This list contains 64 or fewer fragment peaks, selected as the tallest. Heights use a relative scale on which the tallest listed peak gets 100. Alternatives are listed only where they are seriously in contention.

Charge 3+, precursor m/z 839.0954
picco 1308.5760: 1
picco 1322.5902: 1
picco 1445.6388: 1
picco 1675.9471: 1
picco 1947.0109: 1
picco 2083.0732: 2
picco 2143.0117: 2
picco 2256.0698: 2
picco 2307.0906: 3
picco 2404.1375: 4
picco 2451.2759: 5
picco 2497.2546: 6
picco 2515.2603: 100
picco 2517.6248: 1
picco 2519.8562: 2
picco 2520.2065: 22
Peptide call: M(ox)TALHWATEHNHQEVVELLIK (confidence 0.90)
Modifications: oxidation on M1
Monoisotopic mass: 2514.2689 Da
Precursor mass error: -1.8 ppm
Protein match: GA-binding protein subunit beta-1 (Gabpb1, Q00420)
Organism: Mus musculus
Measured neutral mass: 2514.264 Da
Order taken from the database: M1-L4, H5-N11, Q13-L18, I20-K21
Matched peaks: b18 at 2143.0117, b19 at 2256.0698, y17 at 2083.0732, b12 at 1445.6388, b11 at 1308.5760

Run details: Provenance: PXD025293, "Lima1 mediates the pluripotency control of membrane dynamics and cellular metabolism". organism=Mus musculus. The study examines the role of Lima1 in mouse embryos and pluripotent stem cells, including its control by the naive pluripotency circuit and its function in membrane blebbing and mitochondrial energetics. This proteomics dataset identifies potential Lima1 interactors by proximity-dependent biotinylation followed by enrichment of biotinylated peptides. Conditions of this sample: treatment: proximity-dependent biotinylation of Lima1 interactors; extract: anti-biotin antibody enrichment of biotinylated peptides. Proteins were subjected to digestion with trypsin. Tandem mass spectra were obtained on timsTOF Pro. The peak lists were processed by MaxQuant, which moves fragments of known charge to their 1+ m/z.